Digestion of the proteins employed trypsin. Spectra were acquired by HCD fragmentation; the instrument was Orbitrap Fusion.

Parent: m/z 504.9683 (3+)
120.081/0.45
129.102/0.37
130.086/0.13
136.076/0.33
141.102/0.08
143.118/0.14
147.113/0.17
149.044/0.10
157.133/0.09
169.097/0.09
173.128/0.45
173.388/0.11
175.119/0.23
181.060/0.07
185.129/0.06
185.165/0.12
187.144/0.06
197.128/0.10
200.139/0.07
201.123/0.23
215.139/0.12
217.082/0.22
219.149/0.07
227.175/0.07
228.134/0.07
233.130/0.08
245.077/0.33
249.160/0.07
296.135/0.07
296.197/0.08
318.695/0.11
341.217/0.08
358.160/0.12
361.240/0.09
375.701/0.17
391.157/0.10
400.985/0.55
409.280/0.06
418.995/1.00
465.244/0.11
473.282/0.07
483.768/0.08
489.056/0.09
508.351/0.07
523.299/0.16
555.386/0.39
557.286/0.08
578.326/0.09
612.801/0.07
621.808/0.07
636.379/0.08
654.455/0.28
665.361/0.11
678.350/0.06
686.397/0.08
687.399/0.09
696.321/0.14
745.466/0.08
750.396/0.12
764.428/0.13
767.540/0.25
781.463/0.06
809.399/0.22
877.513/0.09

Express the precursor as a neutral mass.
Computed: 1511.883 Da. Method: (m/z − 1.00728) × 3.

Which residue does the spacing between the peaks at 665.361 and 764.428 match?
The step is 99.067; valine (V) has residue mass 99.068 and matches it.

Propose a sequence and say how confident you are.
KVTGHILVSLFGNK, very strong

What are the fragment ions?
120.081 is imm. F | 129.102 is y1-H2O | 147.113 is y1 | 523.299 is b5 | 764.428 is y7 | 130.086 is y1-NH3 | 318.695 is b6²⁺ | 465.244 is y4 | 665.361 is y6 | 877.513 is y8 | 578.326 is y5 | 636.379 is b6

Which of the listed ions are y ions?
y1, y4, y5, y6, y7 and y8.

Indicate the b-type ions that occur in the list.
b5 and b6.

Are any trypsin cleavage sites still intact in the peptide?
The enzyme failed to cut after K1, giving a count of 1.